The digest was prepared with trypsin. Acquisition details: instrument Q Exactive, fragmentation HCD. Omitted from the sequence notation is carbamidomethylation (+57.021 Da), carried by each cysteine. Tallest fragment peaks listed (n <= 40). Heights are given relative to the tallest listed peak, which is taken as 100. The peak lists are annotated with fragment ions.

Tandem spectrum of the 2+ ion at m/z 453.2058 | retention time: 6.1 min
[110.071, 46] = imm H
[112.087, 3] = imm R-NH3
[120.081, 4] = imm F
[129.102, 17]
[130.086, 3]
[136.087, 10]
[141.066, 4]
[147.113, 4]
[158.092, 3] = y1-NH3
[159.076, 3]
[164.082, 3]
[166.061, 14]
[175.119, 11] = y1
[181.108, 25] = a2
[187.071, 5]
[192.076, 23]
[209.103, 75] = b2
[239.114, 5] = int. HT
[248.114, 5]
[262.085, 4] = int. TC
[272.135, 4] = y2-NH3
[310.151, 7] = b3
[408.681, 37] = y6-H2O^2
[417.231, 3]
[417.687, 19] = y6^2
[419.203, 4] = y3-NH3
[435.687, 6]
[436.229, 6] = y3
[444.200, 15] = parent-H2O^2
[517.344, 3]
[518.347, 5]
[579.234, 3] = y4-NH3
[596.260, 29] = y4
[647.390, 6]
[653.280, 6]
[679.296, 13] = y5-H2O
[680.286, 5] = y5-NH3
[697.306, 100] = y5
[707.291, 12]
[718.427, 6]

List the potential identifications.
AHTCFNR (confidence 99%)

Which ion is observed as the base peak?
That peak, m/z 697.306, is y5: the last 5 residues (TCFNR), charge 1+.

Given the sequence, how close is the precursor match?
From the calculated m/z, 453.2060, an error of -0.4 ppm follows.

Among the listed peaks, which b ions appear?
b2 and b3.